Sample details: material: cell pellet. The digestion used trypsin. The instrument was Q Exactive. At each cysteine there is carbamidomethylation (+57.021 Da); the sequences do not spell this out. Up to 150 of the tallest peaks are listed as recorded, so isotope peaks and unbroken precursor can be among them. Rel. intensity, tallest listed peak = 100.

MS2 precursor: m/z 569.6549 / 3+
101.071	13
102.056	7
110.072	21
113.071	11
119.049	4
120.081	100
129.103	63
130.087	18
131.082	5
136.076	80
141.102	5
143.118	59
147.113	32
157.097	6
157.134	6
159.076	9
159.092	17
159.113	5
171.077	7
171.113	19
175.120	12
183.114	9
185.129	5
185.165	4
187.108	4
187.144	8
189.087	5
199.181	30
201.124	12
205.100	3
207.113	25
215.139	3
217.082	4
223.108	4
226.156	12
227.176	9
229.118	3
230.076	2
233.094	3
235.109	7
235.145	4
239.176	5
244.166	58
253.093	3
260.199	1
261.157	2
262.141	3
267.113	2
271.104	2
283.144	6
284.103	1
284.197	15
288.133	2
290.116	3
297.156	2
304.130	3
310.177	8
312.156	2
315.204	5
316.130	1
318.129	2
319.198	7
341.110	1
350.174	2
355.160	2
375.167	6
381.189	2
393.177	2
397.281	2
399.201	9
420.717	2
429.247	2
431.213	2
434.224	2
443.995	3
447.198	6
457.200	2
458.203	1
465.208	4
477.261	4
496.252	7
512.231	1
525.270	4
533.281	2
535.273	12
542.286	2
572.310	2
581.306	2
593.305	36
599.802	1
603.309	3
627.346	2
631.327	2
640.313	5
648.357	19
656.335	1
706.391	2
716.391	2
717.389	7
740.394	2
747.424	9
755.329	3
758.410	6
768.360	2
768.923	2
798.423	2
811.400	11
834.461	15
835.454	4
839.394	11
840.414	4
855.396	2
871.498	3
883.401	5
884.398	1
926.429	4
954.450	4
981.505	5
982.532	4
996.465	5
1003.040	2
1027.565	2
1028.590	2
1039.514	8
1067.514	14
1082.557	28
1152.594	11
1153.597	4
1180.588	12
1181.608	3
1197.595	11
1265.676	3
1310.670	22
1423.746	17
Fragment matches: 101.07 imm Q | 102.06 imm E | 129.10 y1-H2O | 130.09 y1-NH3 | 143.12 a2 | 147.11 y1 | 171.11 b2 | 226.16 y2-H2O | 244.17 y2 | 284.20 b3 | 297.16 internal-QAP | 315.20 y3 | 355.16 internal-PQE | 397.28 b4 | 477.26 y8 2+ | 572.31 y5 | 768.92 y13 2+ | 1082.56 y9 | 1197.60 y10 | 1310.67 y11 | 1423.75 y12
Peptide candidates:
#1 GIILIDERPQEQAPK - 0.99
Formula: C75H127N21O24
Error: +3.9 ppm
Bonds covered: 10 of 14
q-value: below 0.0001
Source protein: RNA methyltransferase, TrmH family, group 3 (HMPREF9195_01614, A0AA87NQ40)
Residues: 121-135
Neutral mass: 1705.943 Da
Stretches of unproven order: G1-I2, R8-Q10, E11-Q12
Looks chimeric with: ASFSVITDTAK, charge 2, m/z 570.30; its peaks: 159.08 b2 | 319.20 y3 | 393.18 b4 | 434.22 y4 | 535.27 y5 | 648.36 y6 | 747.42 y7 | 834.46 y8